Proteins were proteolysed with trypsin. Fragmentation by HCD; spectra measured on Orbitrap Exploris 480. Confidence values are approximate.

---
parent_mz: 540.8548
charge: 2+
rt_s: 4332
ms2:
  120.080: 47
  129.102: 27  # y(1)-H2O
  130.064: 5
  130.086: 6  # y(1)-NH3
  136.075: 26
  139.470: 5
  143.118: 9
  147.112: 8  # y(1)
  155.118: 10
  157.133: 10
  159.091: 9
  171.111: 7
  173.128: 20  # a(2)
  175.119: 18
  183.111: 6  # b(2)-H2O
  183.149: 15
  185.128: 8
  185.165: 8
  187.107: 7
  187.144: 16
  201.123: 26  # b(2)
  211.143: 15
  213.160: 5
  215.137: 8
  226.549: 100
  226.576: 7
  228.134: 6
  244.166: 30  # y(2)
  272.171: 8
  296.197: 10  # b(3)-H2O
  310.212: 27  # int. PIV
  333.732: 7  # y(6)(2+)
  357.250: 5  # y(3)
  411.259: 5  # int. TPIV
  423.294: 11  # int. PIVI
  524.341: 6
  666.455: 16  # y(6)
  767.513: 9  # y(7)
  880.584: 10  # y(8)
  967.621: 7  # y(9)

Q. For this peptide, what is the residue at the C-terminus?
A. Lysine, symbol K.

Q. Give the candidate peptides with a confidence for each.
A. LSLTPIVIPK
P(correct): 0.99
Could also be: none close